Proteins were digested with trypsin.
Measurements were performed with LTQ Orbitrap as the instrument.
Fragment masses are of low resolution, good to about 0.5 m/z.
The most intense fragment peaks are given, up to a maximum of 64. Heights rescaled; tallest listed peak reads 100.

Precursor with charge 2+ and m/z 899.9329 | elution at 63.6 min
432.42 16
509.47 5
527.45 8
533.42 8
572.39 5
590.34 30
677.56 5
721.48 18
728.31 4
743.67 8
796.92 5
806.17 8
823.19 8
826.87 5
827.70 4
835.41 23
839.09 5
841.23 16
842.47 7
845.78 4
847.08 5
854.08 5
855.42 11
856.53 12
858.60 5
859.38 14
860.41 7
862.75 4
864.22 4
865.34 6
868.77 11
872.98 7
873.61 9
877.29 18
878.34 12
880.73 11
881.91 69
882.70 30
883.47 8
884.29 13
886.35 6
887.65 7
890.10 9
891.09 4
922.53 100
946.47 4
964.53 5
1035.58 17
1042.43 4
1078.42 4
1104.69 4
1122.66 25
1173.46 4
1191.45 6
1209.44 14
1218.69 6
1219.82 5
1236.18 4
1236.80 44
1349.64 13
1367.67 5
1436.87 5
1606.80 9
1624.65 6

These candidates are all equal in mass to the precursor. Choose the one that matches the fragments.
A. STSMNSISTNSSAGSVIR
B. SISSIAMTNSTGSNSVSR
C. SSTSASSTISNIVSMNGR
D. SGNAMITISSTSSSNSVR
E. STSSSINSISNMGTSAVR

Best fit: E

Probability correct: 99%
Interpreted peaks:
432.42	y4
533.42	y5
572.39	y6-H2O
590.34	y6
721.48	y7
806.17	y16++
835.41	y8
856.53	y17++
859.38	b9-H2O
877.29	b9
878.34	b9 isotope
922.53	y9
946.47	b10-H2O
964.53	b10
1035.58	y10
1078.42	b11
1104.69	y11-H2O
1122.66	y11
1191.45	b12-H2O
1209.44	b12
1218.69	y12-H2O
1219.82	y12-H2O isotope
1236.80	y12
1349.64	y13 or b14-H2O
1367.67	b14
1606.80	b17-H2O
1624.65	b17